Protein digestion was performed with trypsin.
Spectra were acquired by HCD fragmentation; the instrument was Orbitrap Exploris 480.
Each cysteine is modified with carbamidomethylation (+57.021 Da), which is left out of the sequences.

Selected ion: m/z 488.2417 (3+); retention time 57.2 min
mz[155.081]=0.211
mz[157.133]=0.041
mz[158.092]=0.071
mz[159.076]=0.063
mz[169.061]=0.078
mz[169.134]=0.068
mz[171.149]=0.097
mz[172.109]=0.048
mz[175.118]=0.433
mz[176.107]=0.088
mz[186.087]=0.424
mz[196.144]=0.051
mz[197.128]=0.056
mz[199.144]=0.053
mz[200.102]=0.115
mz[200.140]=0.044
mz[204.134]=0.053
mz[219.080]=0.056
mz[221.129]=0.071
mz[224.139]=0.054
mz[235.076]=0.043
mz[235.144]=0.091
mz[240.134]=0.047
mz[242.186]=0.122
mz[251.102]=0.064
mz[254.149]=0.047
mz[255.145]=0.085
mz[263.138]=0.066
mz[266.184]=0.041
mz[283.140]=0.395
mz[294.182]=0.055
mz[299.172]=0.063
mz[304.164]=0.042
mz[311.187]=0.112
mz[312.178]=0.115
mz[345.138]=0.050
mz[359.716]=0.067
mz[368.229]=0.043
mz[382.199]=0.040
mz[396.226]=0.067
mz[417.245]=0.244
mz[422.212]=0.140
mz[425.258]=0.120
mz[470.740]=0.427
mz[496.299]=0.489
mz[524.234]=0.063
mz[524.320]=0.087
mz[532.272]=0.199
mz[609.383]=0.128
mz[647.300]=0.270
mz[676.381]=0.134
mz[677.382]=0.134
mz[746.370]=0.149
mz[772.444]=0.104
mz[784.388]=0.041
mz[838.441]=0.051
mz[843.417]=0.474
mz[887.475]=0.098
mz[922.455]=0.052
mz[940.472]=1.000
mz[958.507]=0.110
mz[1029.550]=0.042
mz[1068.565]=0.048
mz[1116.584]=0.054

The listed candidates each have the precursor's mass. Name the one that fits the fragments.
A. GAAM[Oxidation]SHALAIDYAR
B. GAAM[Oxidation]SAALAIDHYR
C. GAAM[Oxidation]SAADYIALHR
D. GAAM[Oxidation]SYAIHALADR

C. Matching the b and y ions to the spectrum gives 4 for A, 6 for B, 11 for C and 4 for D.

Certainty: 99%
Interpreted peaks:
| m/z | ion |
|---|---|
| 158.092 | y1-NH3+ |
| 172.109 | a3+ |
| 175.118 | y1+ |
| 200.102 | b3+ |
| 283.140 | b4-CH4SO+ |
| 312.178 | y2+ |
| 345.138 | internal SAAD |
| 425.258 | y3+ |
| 496.299 | y4+ |
| 609.383 | y5+ |
| 772.444 | y6+ |
| 887.475 | y7+ |
| 958.507 | y8+ |
| 1029.550 | y9+ |
| 1116.584 | y10+ |